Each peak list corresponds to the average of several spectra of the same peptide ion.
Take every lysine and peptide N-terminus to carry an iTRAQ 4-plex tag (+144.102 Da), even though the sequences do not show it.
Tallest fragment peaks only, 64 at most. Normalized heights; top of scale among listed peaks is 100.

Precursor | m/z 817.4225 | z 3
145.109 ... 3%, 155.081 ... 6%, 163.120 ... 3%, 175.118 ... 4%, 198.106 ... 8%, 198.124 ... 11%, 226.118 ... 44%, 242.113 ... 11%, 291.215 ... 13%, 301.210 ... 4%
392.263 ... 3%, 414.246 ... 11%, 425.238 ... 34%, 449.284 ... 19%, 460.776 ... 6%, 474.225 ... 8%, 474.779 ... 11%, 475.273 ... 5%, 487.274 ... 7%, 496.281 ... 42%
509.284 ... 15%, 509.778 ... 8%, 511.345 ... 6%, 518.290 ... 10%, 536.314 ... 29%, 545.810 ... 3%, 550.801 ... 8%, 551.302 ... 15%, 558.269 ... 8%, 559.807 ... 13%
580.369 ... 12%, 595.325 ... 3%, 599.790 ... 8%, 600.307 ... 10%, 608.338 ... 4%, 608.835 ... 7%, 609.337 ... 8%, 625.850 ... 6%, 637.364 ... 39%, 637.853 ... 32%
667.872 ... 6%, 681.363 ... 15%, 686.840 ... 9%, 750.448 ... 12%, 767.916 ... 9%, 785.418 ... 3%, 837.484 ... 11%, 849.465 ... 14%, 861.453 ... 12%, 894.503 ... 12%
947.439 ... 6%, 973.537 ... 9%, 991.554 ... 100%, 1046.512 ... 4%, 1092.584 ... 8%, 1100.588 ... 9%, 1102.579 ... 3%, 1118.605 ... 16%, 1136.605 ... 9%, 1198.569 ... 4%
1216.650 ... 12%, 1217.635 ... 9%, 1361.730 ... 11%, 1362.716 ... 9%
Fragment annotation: 291.22 [y1 +K], 392.26 [y2 +T], 449.28 [y3 +G], 536.31 [y4 +S], 637.36 [y5 +T], 750.45 [y6 +L], 837.48 [y7 +S], 894.50 [y8 +G], 991.55 [y9 +P], 496.28 [y9 2+], 1216.65 [y11 +PQ], 608.84 [y11 2+], 301.21 [b1 +R], 511.35 [b3 +PL], 947.44 [b7], 474.23 [b7 2+], 1046.51 [b8 +V], 973.54 [y9-H2O], 487.27 [y9-H2O 2+], 1102.58 [y10-NH3], 551.30 [y10-H2O 2+], 580.37 [b4-H3PO4], 849.47 [b7-H3PO4], 425.24 [b7-H3PO4 2+], 474.78 [b8-H3PO4 2+], 558.27 [b9-H2O 2+], 1136.61 [b10-H3PO4], 1361.73 [b12-H3PO4], 681.36 [b12-H3PO4 2+], 155.08 [internal GP], 198.12 [internal PQ-CO], 226.12 [internal PQ], 242.11 [internal PGS], 145.11 [intact tag], 475.27 [b8-H3PO4 2+ M+1], 609.34 [y11 2+ M+1], 1217.64 [y11 M+1], 1362.72 [b12-H3PO4 M+1]
Plausible peptides:
1. RPLS[Phospho]GPDVSTPQPGSLTSGTK: confident, 99%
Modifications: phosphorylation on S4
Calculated monoisotopic mass: 2449.2458 Da
Bond coverage: 14 of 20
Organism: Mus musculus
Order taken from the database: P2-L3, S4-D7, S9-T10, P11-Q12

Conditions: The sample is from Mus musculus. For these spectra the fragmentation method was HCD.